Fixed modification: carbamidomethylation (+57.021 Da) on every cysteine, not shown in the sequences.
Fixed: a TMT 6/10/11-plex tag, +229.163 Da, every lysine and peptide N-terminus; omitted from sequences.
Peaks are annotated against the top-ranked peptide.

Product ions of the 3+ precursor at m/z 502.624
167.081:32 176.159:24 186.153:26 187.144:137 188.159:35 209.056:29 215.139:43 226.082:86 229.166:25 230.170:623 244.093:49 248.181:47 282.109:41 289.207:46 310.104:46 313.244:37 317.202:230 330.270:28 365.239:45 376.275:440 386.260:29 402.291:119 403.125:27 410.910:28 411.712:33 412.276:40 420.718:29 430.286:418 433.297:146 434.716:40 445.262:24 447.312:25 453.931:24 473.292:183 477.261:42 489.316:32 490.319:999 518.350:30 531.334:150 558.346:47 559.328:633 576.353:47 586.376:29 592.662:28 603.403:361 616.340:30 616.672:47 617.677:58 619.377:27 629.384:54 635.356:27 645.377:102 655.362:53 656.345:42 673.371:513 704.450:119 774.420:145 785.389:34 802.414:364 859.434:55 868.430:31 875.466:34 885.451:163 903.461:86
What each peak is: internal TL-28 = 187.144, internal TL = 215.139, internal EN-18 = 226.082, whole tag = 230.170, internal EN = 244.093, a1 = 289.207, b1 = 317.202, y1 = 376.275, a2 = 402.291, b2-18 = 412.276, b2 = 430.286, y2-17 = 473.292, y2 = 490.319, a3 = 531.334, b3 = 559.328, y3-17 = 586.376, y3 = 603.403, a4 = 645.377, b4-18 = 655.362, b4-17 = 656.345, b4 = 673.371, y4 = 704.450, a5 = 774.420, b5-17 = 785.389, b5 = 802.414, a6 = 875.466, b6-18 = 885.451, b6 = 903.461
Candidates, best first:
- SLENETLNK (confidence 99%)
Mods: only the fixed ones; Theoretical neutral mass: 1504.8503 Da; Bonds covered: 8 of 8; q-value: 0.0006; Protein: Eukaryotic translation initiation factor 4B (EIF4B, P23588); Precursor neutral mass: 1504.850 Da; Residues whose order the peaks leave open: none

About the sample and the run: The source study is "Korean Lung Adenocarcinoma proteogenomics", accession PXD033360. The origin of the sample is Homo sapiens. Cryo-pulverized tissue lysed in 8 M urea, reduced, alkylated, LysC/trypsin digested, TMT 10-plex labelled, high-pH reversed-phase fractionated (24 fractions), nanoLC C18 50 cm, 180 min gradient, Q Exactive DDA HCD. Recorded for this sample: material: lung tissue; clinical group: never-smoker lung adenocarcinoma without EGFR or ALK alteration; extract: tryptic peptides, high-pH reversed-phase fraction, global proteome; fraction: 9. Enzyme: trypsin. MS2 spectra: HCD, acquired on Q Exactive.